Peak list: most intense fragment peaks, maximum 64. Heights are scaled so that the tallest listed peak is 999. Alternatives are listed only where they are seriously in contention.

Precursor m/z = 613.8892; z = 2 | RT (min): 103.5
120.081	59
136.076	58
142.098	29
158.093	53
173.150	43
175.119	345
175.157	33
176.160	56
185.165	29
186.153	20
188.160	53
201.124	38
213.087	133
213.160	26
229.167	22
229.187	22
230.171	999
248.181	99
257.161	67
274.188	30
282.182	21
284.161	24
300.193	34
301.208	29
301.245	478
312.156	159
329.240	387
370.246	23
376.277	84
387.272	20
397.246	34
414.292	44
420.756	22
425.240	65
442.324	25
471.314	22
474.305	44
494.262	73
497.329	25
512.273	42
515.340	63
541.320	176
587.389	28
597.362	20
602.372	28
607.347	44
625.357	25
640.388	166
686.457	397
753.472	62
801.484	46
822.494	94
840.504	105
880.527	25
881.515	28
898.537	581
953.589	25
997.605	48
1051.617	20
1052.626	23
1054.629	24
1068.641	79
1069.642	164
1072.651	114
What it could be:
#1 [TMT6plex]-VPDVLSLVR (prob. 0.99)
Theoretical neutral mass: 1225.7597 Da; Error: +3.4 ppm; Backbone bonds with an ion: 8 of 8; Source protein: calcium/calmodulin-dependent protein kinase (Camk2b, Q5SVJ0); Location: 412-420; Organism: Mus musculus
Peak annotations: y1-NH3 at 158.093 | y1 at 175.119 | internal VL-CO at 185.165 | internal LS at 201.124 | internal PD at 213.087 | internal VL at 213.160 | cleaved tag at 230.171 | y2-NH3 at 257.161 | y2 at 274.188 | internal VLS-H2O at 282.182 | internal VLS at 300.193 | a1 at 301.245 | internal PDV at 312.156 | b1 at 329.240 | y3-NH3 at 370.246 | y3 at 387.272 | internal PDVL at 425.240 | y4 at 474.305 | internal PDVLS at 512.273 | b3 at 541.320 | y5 at 587.389 | internal PDVLSL at 625.357 | b4 at 640.388 | y6 at 686.457 | b5 at 753.472 | y7 at 801.484 | b6-H2O at 822.494 | b6 at 840.504 | y8-H2O at 880.527 | y8-NH3 at 881.515 | y8 at 898.537 | b7 at 953.589

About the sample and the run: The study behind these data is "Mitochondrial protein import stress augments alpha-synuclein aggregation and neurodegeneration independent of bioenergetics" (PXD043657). The material is from Mus musculus. Experimental condition: material: spinal cord, Triton X-100 insoluble fraction; extract: 0.5% Triton X-100 insoluble fraction. Proteins were digested with trypsin. Analysis was carried out on Orbitrap Fusion Lumos.